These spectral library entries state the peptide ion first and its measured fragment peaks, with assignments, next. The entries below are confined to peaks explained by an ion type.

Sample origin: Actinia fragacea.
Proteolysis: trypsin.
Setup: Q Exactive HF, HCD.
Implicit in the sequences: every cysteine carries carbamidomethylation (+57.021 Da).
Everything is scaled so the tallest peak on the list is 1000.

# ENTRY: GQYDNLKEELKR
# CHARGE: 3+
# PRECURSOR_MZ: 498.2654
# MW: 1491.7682
101.072;99 [Imm-Q]
102.056;100 [Imm-E]
136.076;1000 [Imm-Y]
169.061;171 [b2-NH3]
175.119;251 [y1]
186.088;189 [b2]
515.306;93 [y8^2+]
572.819;125 [y9^2+]
654.351;277 [y10^2+]
674.384;184 [y5]
802.478;142 [y6]
ID confidence: secure

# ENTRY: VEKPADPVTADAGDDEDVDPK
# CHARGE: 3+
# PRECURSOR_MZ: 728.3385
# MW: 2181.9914
129.103;454 [y1-H2O]
145.097;97 [int. TA-CO]
147.113;100 [y1]
173.092;151 [int. TA]
187.072;82 [int. AD]
201.124;203 [a2]
226.155;103 [y2-H2O]
229.119;196 [b2]
244.166;1000 [y2]
284.124;167 [int. PAD]
288.119;206 [int. TAD]
359.193;129 [y3]
369.195;177 [b7^2+]
458.261;91 [y4]
460.247;77 [b9-H2O^2+]
480.245;88 [int. PADPV]
622.319;93 [b6-H2O]
640.331;271 [b6]
702.328;81 [y6]
737.381;121 [b7]
817.357;94 [y7]
836.452;236 [b8]
989.405;406 [y9]
1060.442;178 [y10]
1175.468;167 [y11]
1246.505;94 [y12]
ID confidence: secure